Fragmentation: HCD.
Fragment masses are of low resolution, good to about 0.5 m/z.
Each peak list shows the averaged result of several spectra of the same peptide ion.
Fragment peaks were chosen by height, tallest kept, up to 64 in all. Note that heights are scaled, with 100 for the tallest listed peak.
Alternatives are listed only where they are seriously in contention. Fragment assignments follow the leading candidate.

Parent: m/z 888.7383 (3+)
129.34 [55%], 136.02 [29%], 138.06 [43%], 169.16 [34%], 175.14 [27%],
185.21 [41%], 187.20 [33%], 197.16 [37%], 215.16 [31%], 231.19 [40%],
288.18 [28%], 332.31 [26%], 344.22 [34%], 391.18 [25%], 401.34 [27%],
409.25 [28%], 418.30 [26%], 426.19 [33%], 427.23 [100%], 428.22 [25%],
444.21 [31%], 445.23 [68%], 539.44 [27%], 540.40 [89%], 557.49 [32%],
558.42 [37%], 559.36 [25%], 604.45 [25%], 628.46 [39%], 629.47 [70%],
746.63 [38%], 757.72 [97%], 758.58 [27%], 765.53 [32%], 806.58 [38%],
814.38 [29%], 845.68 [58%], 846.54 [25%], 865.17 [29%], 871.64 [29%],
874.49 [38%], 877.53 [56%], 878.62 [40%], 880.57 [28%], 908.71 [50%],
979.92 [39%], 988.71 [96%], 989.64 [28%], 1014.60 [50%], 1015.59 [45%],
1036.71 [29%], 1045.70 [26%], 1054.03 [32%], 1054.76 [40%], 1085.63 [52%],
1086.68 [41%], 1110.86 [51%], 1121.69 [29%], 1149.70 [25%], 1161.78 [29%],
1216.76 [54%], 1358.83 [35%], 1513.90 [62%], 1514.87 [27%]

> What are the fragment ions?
[(175.14, "y(1)"), (231.19, "b(2)"), (344.22, "b(3)"), (401.34, "y(3)-NH3"), (418.30, "y(3)"), (427.23, "b(4)-H2O"), (428.22, "b(4)-H2O+i"), (444.21, "y(11)^3"), (445.23, "b(4)"), (540.40, "b(5)-H2O"), (558.42, "b(5)"), (604.45, "y(4)"), (757.72, "y(13)^2"), (806.58, "y(6)"), (814.38, "y(14)^2"), (865.17, "y(15)^2"), (877.53, "y(7)"), (878.62, "y(7)+i"), (908.71, "y(16)^2"), (988.71, "y(17)^2"), (1014.60, "y(8)"), (1054.03, "y(18)^2"), (1085.63, "y(9)"), (1086.68, "y(9)+i"), (1110.86, "y(19)^2"), (1216.76, "y(10)"), (1513.90, "y(13)"), (1514.87, "y(13)+i")]

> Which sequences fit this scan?
DDLTLMC[Carbamidomethyl]STNPSLMAHATTWWGR
Probability: 0.99
Alternatives: none in contention